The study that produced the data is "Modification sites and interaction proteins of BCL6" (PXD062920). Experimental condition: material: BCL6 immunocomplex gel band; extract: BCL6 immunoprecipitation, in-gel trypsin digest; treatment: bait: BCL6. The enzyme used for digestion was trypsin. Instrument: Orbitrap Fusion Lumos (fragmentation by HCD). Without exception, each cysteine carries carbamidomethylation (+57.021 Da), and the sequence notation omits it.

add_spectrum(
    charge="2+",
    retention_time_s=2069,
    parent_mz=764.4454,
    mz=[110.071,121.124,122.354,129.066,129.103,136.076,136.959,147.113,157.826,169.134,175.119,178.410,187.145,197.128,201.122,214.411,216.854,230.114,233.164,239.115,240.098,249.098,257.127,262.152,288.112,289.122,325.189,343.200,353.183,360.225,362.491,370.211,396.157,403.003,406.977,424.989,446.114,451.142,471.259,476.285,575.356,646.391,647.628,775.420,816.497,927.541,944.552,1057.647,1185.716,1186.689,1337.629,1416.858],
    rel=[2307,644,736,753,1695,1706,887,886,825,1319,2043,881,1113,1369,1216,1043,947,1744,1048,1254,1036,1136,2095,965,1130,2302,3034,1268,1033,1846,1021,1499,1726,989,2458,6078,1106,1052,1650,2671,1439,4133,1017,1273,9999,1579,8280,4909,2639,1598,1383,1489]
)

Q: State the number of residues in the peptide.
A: Peptide length = 14 residues.

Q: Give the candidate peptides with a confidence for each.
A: LTQQLQGLAVTISR
Certainty: 0.99

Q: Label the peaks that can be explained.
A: y8 at 816.50 | y9 at 944.55 | y10 at 1057.65 | y6 at 646.39 | b3-H2O at 325.19 | y4 at 476.29 | y11 at 1185.72 | int QQ at 257.13 | y1 at 175.12 | int TQ at 230.11 | b4 at 471.26 | y9-NH3 at 927.54 | int QQL at 370.21 | y5 at 575.36 | b2-H2O at 197.13 | b3 at 343.20 | int VT at 201.12 | a2 at 187.15 | y2 at 262.15